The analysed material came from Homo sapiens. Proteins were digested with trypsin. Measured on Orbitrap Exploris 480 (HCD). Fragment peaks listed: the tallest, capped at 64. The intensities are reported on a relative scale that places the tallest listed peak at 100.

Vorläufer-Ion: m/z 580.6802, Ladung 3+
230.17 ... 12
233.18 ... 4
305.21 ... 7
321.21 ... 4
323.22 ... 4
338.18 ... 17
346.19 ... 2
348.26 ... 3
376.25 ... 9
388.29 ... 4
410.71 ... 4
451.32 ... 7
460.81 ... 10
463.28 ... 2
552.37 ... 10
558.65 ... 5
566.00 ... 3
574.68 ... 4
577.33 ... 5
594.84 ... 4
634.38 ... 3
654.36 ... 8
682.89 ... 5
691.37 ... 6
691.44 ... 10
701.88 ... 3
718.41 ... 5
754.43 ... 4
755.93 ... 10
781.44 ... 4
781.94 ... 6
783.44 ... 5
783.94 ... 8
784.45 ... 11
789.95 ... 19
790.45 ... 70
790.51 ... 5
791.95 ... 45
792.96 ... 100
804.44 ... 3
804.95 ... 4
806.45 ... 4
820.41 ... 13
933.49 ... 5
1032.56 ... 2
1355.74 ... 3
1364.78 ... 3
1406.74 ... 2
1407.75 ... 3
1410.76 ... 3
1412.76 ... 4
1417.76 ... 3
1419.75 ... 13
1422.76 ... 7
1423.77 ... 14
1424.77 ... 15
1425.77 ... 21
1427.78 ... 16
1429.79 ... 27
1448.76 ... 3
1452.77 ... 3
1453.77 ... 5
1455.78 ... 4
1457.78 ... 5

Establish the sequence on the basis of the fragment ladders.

Since the precursor at m/z 580.6802 has charge 3+, its neutral mass is 1739.019 Da.

y series, C-terminal residue first, counted from water plus a proton (19.018):
y1 451.32: +432.30 = K(+304.21)
y2 552.37: +101.05 = T
y 1364.78: +812.41 = an unresolved gap
Intact peptide (MH+) less the final y ion: 375.25 = A with the terminal +304.21

From the N-terminus, the b series, with one proton (1.007) as its origin:
b1 376.25: +375.24 = A with the terminal +304.21
b2 463.28: +87.03 = S
b3 577.33: +114.05 = N
b4 691.37: +114.04 = N
b5 820.41: +129.04 = E
b6 933.49: +113.08 = L/I
b7 1032.56: +99.07 = V
Remaining mass between the last b ion and MH+ - H2O: 689.46 = an unresolved gap

Across the two ladders, b 1032.56 to the complement of y 552.37: 156.10 = R

The matching sequence is (tmtpro)-ASNNELVRTK(tmtpro), which has a calculated mass of 1739.019 Da. These steps cannot tell L from I.

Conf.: 99%
Annotation: 305.21 intact tag, 348.26 a1, 376.25 b1, 451.32 y1, 460.81 y5++, 463.28 b2, 552.37 y2, 574.68 parent-H2O+++, 577.33 b3, 594.84 b8++, 682.89 y9++, 691.37 b4, 691.44 y3-NH3, 790.51 y4-NH3, 820.41 b5, 933.49 b6, 1032.56 b7, 1364.78 y9